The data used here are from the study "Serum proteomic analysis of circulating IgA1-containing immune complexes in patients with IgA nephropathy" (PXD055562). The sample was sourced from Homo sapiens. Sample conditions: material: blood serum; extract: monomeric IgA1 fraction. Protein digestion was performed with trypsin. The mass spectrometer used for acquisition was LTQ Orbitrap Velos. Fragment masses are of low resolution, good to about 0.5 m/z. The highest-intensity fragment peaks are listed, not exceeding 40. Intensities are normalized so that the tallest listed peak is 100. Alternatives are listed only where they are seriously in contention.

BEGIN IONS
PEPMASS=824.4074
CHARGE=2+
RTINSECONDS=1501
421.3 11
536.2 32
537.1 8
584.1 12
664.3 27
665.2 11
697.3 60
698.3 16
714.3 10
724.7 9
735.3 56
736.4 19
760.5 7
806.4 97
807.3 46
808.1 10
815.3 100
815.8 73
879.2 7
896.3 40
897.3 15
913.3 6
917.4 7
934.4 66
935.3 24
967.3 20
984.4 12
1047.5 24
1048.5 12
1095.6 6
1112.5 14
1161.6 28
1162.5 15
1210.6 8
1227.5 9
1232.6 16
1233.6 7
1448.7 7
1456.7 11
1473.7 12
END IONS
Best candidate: QASEANLQAAQDFVR
Estimated confidence: near certain
PTMs: none; Formula: C69H110N22O25; Calculated monoisotopic mass: 1646.8012 Da; Intensity explained: 91%; Bonds covered: 12 of 14; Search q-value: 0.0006; Neutral mass: 1646.800 Da; Cleavage: one end was not made by the enzyme
Assignments: 421.3 is y3, 536.2 is y4, 537.1 is y4+i, 584.1 is b6-NH3, 664.3 is y5, 665.2 is y5+i, 697.3 is b7-NH3, 698.3 is b7-NH3+i, 714.3 is b7, 724.7 is y13(2+), 735.3 is y6, 736.4 is y6+i, 760.5 is y14(2+), 806.4 is y7, 807.3 is y7+i, 815.3 is prec-H2O(2+), 896.3 is b9-NH3, 897.3 is b9-NH3+i, 913.3 is b9, 917.4 is y8-NH3, 934.4 is y8, 935.3 is y8+i, 967.3 is b10-NH3, 984.4 is b10, 1047.5 is y9, 1048.5 is y9+i, 1095.6 is b11-NH3, 1112.5 is b11, 1161.6 is y10, 1162.5 is y10+i, 1210.6 is b12-NH3, 1227.5 is b12, 1232.6 is y11, 1233.6 is y11+i, 1448.7 is y13, 1456.7 is b14-NH3, 1473.7 is b14